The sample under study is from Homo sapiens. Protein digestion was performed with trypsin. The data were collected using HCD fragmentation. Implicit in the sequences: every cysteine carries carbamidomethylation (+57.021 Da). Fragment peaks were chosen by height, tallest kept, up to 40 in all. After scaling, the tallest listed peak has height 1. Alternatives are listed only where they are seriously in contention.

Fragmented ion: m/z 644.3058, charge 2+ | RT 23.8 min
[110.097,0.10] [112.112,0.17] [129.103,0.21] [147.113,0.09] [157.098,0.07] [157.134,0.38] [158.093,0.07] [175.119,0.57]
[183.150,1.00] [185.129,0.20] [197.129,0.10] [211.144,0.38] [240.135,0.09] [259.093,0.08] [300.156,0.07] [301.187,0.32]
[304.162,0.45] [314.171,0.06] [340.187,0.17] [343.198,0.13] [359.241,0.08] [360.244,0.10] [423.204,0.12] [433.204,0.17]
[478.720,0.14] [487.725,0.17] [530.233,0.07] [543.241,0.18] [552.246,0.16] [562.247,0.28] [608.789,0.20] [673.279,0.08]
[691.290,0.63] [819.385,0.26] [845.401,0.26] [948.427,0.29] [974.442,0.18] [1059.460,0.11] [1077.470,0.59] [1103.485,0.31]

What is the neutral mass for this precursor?
1286.597 Da, found by subtracting 1.00728 from the m/z and multiplying the difference by 2.

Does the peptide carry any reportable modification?
Yes, list deamidation on Q6.

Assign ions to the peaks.
175.119 -> y1 +R, 304.162 -> y2 +E, 433.204 -> y3 +E, 562.247 -> y4 +E, 691.290 -> y5 +Q[Deamidated], 819.385 -> y6 +K, 948.427 -> y7 +E, 1077.470 -> y8 +E, 211.144 -> b2 +PL, 340.187 -> b3 +E, 158.093 -> y1-NH3, 673.279 -> y5-H2O, 1059.460 -> y8-H2O, 530.233 -> y8-H2O++, 183.150 -> a2, 259.093 -> int(EE)

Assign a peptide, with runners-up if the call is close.
PLEEKQ[Deamidated]EEER, 0.99

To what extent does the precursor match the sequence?
The calculated m/z is 644.3068, so the error is -1.5 ppm.